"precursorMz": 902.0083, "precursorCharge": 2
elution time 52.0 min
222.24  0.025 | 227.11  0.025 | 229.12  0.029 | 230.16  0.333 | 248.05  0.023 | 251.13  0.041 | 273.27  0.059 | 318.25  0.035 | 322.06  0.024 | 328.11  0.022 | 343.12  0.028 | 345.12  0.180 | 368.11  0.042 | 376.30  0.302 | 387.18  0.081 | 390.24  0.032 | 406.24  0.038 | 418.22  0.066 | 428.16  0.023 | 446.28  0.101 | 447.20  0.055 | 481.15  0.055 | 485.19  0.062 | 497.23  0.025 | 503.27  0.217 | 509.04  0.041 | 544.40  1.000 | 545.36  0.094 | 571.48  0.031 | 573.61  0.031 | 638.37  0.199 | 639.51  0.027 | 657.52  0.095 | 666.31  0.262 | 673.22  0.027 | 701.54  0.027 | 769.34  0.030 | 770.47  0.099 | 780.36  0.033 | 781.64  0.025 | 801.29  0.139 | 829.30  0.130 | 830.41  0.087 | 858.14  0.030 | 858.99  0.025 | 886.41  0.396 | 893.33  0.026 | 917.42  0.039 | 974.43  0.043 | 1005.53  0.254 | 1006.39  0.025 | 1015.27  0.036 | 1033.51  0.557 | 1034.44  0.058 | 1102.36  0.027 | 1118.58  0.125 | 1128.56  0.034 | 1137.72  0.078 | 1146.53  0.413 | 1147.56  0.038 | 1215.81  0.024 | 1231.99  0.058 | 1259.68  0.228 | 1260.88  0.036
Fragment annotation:
ion	m/z
y3	544.40
b7	1033.51
b8	1146.53
b6	886.41
y1	376.30
b4	666.31
a7	1005.53
b9	1259.68
b3	503.27
a4	638.37
b1	345.12
a5	801.29
b5	829.30
a8	1118.58
b2	446.28
y5	770.47
y4	657.52
y3 iso1	545.36
b5 iso1	830.41
y8	1137.72
a2	418.22
b3-H2O	485.19
b7 iso1	1034.44
b8 iso1	1147.56
b8-H2O	1128.56
b2-H2O	428.16
Suggested sequence: (+229.16)-DTGYYGFLLPAK(+229.16) (99%)
Modifications: a TMT 6/10/11-plex tag on the N-terminus and a TMT 6/10/11-plex tag on K12; Backbone bonds with an ion: 10 of 11; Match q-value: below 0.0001; Observed mass: 1802.002 Da; Residues the ladder does not order: P10-A11

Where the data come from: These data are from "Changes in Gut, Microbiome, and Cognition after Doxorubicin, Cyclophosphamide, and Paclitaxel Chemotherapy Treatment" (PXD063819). The sample derives from Mus musculus. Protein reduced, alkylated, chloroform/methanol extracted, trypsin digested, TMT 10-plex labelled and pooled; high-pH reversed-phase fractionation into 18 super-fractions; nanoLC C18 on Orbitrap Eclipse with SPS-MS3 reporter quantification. Digestion was done with trypsin. Instrument = Orbitrap Eclipse. Fragment tolerance: 0.5 m/z.